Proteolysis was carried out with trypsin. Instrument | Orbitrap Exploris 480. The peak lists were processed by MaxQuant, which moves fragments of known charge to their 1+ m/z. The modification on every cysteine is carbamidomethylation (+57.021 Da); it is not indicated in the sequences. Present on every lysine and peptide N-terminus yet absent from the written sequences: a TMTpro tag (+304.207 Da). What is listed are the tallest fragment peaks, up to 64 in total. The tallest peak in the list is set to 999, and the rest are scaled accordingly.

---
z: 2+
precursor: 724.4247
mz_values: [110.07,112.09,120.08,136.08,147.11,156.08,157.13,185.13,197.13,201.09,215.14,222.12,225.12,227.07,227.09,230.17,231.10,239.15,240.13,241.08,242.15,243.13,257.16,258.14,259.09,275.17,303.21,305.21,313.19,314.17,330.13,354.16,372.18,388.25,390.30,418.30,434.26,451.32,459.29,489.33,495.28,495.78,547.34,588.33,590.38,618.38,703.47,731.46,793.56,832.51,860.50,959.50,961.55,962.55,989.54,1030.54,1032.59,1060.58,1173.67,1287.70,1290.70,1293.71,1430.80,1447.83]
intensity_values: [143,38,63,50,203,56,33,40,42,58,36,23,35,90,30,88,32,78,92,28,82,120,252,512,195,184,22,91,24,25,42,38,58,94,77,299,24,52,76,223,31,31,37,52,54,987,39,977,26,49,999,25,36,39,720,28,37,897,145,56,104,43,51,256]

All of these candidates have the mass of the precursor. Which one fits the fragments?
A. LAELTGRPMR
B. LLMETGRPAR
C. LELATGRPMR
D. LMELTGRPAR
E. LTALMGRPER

Choose A, LAELTGRPMR. How many b and y ions does each candidate match? 7 for A, 2 for B, 5 for C, 2 for D and 4 for E.

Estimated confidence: strong
Fragment assignments:
b3: 618.38
b4: 731.46
b1: 418.30
precursor: 1447.83
b2: 489.33
tag ion: 305.21
a1: 390.30
a3: 590.38
b5: 832.51
a4: 703.47
immonium R-NH3: 112.09
y9: 1030.54
internal AEL: 314.17
y8: 959.50